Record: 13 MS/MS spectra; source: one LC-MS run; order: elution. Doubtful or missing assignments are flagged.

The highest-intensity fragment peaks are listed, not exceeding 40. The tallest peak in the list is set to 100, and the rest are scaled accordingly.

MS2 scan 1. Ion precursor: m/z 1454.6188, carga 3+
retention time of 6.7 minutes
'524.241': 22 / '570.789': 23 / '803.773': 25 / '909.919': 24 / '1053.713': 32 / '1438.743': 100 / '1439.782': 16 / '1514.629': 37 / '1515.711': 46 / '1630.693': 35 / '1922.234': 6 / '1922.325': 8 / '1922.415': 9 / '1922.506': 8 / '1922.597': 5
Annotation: no assignments
Top hit: no peptide assigned

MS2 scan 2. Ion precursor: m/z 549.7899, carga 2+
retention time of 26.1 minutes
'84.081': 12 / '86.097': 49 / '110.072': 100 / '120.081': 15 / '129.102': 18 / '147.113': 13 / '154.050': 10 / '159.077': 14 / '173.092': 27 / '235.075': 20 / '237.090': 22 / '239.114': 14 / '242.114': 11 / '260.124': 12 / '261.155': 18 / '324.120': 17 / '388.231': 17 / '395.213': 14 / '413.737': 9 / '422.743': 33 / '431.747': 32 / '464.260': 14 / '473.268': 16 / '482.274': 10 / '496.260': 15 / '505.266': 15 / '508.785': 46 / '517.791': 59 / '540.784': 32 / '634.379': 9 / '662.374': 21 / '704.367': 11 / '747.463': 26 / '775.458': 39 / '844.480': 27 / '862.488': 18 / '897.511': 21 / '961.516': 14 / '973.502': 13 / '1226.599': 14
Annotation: no assignments
Top hit: unassigned

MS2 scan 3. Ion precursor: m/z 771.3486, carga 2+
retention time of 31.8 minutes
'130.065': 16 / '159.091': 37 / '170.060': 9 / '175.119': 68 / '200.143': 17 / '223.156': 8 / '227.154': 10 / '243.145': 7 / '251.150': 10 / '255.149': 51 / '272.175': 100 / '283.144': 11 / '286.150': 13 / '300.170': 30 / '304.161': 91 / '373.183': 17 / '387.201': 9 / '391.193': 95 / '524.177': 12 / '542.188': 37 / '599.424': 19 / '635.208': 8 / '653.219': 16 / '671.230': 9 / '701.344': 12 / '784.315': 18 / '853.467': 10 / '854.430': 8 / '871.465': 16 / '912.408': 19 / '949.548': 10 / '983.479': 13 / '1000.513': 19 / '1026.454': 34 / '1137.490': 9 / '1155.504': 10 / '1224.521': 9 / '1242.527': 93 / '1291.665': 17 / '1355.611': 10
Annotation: no assignments
Top hit: no peptide assigned

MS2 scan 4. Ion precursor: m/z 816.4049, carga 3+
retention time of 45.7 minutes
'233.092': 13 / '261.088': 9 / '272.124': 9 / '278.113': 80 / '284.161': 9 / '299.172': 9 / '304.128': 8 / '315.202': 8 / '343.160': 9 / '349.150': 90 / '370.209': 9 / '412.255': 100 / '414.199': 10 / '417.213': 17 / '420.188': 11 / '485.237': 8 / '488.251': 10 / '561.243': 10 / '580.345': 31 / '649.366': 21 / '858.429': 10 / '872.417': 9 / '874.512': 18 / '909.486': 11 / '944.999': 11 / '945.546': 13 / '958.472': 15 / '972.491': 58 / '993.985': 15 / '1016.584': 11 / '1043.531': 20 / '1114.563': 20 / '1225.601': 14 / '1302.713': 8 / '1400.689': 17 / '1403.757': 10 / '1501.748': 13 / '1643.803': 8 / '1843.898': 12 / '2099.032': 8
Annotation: no assignments
Top hit: no confident match

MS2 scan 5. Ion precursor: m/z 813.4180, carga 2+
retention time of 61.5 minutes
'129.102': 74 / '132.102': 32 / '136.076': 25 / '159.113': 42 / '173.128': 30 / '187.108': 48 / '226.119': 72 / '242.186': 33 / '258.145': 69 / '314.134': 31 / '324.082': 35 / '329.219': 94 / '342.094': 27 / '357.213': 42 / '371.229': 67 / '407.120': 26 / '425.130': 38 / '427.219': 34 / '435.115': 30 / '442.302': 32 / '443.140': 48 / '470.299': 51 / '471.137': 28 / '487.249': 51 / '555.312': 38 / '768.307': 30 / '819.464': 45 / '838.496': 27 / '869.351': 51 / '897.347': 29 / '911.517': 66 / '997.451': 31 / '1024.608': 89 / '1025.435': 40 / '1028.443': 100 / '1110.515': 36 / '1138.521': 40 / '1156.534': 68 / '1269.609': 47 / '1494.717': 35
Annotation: no assignments
Top hit: unassigned

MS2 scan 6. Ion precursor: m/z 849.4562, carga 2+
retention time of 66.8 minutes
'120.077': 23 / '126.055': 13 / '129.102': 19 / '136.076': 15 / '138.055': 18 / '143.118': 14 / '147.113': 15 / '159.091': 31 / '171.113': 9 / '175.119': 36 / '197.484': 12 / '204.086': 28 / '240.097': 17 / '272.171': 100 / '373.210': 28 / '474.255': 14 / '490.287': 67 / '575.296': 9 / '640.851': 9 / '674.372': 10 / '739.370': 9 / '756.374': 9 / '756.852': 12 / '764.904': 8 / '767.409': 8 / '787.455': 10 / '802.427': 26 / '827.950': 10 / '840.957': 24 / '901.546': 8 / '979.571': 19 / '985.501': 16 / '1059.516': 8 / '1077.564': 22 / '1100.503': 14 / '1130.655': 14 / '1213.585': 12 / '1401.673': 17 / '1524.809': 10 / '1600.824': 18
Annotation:
147.113: y1 +K
373.210: y3 +PE
474.255: y4 +T
674.372: y6 +VT
787.455: y7 +I
240.097: b2 +(pyro)-QQ
129.102: y1-H2O
Top hit: (pyro)-QQISETQIIVTTPEK
Match confidence: high, 85%
Could also be: another sequence or form (very low, 15%)
Formula: C74H124N18O27; Precursor error: +5.6 ppm; Explained intensity: 15%

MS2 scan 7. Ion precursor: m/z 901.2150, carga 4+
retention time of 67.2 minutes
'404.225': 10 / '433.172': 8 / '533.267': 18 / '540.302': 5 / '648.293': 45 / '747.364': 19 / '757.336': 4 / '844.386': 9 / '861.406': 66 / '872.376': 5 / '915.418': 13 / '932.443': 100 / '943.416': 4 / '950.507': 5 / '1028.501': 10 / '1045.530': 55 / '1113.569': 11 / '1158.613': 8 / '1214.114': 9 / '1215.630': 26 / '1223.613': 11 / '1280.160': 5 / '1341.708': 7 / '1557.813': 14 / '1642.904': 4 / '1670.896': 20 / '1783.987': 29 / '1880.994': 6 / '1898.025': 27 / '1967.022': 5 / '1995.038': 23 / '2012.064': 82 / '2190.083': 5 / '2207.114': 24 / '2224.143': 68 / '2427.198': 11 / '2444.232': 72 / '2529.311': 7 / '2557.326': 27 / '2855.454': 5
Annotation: no assignments
Top hit: no peptide assigned

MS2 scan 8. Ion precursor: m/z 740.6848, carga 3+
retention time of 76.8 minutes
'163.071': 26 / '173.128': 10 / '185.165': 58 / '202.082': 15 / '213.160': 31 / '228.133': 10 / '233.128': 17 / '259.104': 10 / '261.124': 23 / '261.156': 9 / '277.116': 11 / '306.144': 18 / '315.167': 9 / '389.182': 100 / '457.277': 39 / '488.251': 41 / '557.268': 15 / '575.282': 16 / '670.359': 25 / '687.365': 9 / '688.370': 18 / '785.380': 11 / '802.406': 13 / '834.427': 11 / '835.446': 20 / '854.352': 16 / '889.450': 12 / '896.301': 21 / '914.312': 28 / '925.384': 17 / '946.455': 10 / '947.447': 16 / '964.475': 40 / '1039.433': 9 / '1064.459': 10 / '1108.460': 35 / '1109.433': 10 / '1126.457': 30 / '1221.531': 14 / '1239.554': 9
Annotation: no assignments
Top hit: no confident match

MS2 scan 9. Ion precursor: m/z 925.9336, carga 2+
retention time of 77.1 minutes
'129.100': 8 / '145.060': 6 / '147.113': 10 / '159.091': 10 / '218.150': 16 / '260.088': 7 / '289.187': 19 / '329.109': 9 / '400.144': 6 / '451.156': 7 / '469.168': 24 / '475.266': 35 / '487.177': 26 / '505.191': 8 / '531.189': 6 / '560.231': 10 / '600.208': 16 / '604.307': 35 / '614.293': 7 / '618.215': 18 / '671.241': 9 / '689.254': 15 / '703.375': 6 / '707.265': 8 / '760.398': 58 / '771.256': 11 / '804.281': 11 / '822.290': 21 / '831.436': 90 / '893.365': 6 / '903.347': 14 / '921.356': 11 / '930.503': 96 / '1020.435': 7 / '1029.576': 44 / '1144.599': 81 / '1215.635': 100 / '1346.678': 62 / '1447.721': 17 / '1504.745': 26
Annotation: no assignments
Top hit: no peptide assigned

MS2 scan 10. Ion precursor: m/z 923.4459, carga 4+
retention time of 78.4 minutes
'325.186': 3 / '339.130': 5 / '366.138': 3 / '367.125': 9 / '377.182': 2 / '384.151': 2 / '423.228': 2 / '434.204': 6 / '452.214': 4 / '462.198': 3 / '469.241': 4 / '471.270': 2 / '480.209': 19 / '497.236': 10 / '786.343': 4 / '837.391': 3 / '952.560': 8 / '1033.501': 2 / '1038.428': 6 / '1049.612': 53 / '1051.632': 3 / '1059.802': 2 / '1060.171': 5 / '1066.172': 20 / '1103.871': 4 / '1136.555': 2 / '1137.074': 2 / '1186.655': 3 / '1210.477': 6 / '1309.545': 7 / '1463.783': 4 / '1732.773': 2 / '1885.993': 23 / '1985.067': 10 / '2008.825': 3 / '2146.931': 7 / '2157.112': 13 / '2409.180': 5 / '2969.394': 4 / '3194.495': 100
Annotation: no assignments
Top hit: not identified

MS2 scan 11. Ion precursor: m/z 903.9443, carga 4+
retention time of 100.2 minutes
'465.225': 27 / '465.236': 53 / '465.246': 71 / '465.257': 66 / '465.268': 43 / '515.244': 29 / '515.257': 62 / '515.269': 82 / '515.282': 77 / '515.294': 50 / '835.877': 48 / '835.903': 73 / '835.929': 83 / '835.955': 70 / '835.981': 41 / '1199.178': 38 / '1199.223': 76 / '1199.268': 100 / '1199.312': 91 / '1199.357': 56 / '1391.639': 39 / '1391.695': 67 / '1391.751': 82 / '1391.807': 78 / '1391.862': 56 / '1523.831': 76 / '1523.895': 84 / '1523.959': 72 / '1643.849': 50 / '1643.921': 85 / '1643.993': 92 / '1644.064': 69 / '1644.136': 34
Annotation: no assignments
Top hit: no confident match

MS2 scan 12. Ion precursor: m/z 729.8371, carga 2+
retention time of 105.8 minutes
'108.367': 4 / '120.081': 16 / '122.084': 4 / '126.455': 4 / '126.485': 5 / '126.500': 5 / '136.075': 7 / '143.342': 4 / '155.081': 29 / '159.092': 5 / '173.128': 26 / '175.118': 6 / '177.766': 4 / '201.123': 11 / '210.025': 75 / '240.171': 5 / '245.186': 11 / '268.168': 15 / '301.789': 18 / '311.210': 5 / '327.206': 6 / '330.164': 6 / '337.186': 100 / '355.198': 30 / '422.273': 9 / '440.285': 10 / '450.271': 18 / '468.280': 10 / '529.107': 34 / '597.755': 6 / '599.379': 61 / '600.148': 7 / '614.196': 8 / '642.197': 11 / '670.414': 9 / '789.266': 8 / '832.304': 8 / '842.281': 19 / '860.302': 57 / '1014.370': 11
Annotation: no assignments
Top hit: none found

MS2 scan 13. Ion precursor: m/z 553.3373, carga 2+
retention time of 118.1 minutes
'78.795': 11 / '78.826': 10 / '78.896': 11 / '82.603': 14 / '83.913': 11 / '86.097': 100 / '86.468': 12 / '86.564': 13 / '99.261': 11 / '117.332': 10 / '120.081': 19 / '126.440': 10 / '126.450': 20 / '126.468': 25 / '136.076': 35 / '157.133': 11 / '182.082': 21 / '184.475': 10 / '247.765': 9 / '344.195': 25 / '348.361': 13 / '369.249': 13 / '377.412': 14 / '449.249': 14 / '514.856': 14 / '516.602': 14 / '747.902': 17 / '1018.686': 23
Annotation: no assignments
Top hit: no reliable match

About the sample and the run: The sample was obtained from Sordaria macrospora. Sample conditions: strain: R19027 (wild type); genotype: wild type; genome: PRJNA391581; material: mycelium; time: 7 days; medium: BMM liquid medium; method: trypsin digestion, pH 8. The protease here was trypsin.